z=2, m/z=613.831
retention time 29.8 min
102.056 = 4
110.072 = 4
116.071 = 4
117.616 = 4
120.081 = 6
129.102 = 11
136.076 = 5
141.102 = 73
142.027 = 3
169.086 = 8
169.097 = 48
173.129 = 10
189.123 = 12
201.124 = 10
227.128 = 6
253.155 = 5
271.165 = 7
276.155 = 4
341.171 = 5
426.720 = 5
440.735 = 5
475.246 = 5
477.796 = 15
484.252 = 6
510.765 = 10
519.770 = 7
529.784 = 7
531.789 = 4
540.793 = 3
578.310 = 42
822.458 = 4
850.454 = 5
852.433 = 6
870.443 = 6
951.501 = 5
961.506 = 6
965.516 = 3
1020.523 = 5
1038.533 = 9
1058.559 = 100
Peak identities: 189.12 -> y2, 276.16 -> y3, 961.51 -> y10, 1058.56 -> y11, 529.78 -> y11^2+, 578.31 -> y12^2+, 169.10 -> b2, 850.45 -> b9, 951.50 -> b10, 1038.53 -> b11, 519.77 -> b11^2+, 1020.52 -> b11-18, 510.77 -> b11-18^2+, 141.10 -> a2, 822.46 -> a9, 173.13 -> int(SL-28), 201.12 -> int(SL)
Best match: APPGGRSNITSLG
Match probability: 99%
Mods: none
Formula: C51H87N17O18
Theoretical neutral mass: 1225.6415 Da
Explained intensity: 73%
Backbone bonds with an ion: 6 of 12
Protein: Dihydropyrimidinase-related protein 1 (Crmp1, P97427)
Position in protein: 560-572
Residues whose order the peaks leave open: G4-I9, L12-G13

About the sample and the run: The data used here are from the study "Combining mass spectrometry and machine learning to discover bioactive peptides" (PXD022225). The material is from Mus musculus. Experimental condition: material: brain; strain: C57BL/KS; genotype: Lepr db/+; health: lean control; time: age 15 weeks. Note that the peptides were measured with no protease digestion. Spectra were acquired by HCD fragmentation.